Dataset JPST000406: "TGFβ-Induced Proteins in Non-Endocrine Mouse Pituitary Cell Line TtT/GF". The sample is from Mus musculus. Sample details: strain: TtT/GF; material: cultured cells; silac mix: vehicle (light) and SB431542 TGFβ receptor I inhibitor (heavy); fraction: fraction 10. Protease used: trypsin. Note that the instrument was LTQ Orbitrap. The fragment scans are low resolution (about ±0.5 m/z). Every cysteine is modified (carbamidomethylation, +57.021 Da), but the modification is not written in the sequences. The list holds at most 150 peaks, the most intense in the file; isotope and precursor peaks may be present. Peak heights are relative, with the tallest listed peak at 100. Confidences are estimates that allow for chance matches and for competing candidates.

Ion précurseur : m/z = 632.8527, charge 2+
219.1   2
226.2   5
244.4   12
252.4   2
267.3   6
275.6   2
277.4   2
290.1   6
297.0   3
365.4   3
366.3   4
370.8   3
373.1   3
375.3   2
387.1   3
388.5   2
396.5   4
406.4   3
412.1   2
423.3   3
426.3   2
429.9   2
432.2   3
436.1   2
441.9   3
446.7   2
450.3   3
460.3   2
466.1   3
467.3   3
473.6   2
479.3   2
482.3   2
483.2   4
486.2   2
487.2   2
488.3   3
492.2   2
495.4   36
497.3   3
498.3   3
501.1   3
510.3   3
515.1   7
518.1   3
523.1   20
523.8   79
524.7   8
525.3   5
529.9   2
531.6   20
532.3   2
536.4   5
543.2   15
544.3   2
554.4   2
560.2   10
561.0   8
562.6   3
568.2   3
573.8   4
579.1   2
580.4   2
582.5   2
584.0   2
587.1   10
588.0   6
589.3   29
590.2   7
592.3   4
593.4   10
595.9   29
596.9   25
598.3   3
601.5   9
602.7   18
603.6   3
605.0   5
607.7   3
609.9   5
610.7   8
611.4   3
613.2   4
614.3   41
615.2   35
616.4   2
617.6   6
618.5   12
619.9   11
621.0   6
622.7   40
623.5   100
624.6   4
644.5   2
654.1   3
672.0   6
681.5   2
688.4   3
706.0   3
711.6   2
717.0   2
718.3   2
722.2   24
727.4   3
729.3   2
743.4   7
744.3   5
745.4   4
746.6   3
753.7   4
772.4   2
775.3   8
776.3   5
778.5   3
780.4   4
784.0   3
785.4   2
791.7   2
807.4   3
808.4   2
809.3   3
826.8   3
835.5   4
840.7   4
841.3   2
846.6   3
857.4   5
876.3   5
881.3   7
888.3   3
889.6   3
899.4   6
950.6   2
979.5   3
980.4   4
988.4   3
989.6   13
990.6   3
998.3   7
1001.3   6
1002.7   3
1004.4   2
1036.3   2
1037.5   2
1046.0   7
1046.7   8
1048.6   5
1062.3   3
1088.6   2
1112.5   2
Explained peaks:
y2: 267.3
y4: 479.3
y6: 593.4
y7: 722.2
y8: 835.5
y10: 989.6
y10++: 495.4
y11: 1046.7
y11++: 523.8
b2: 219.1
b4: 373.1
b6: 543.2
b8: 729.3
b10: 899.4
b12: 1112.5
b6-H2O: 525.3
precursor-H2O++: 623.5
b6 13C: 544.3
y10 13C: 990.6
Rank 1: AFGPGLEGGLVNK(+6.02) [almost certain]
Mods: a heavy SILAC label on K13 | Molecular formula: C51[13C]6H91N15O17 | Precursor error: -0.8 ppm | Matched intensity: 31% | Bonds covered: 11 of 12 | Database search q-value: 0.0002 | Protein: Filamin-C (Flnc, Q8VHX6) | Order taken from the database: A1-F2